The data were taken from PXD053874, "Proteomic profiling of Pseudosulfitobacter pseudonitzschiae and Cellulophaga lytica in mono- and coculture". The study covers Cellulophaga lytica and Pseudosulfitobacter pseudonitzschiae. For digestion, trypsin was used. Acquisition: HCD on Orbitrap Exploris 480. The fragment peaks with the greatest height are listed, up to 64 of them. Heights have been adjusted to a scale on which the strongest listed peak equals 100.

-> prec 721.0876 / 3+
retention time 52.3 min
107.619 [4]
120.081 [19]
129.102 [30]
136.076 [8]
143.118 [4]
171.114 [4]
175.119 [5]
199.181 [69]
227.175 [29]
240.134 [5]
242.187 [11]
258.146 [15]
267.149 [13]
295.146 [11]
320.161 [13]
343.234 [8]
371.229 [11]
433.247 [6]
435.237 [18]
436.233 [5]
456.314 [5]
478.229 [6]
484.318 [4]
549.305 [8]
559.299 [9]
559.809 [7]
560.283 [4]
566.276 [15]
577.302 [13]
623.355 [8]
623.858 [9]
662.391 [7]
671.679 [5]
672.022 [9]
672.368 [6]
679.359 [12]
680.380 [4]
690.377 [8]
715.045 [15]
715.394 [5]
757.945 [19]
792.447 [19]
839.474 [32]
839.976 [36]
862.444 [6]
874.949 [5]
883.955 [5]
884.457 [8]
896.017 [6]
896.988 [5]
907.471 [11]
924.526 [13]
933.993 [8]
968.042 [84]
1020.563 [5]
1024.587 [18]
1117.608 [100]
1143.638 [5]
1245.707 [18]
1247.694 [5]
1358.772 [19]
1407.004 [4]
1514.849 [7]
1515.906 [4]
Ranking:
1. ILSGLYGVLKPLDLIMPYR, 0.99
PTMs: none
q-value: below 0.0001
Protein: UPF0246 protein Celly_0562 (Celly_0562, F0RAK4)
Position in protein: 110-128
Residues whose order the peaks leave open: G7-L9, P17-Y18
Explained peaks: 136.076 = Imm-Y, 143.118 = int GL-CO, 171.114 = int GL, 175.119 = y1, 199.181 = a2, 227.175 = b2, 240.134 = int LSG-H2O, 242.187 = int LK, 258.146 = int LSG, 320.161 = int YGV, 343.234 = a4, 371.229 = b4, 433.247 = int LYGV, 435.237 = y3, 484.318 = b5, 566.276 = y4, 623.355 = y10(2+), 623.858 = y10(2+) 13C, 679.359 = y5, 757.945 = y13(2+), 792.447 = y6, 839.474 = y14(2+), 839.976 = y14(2+) 13C, 896.017 = y15(2+), 907.471 = y7, 924.526 = y16(2+), 968.042 = y17(2+), 1020.563 = y8, 1024.587 = y18(2+), 1117.608 = y9, 1245.707 = y10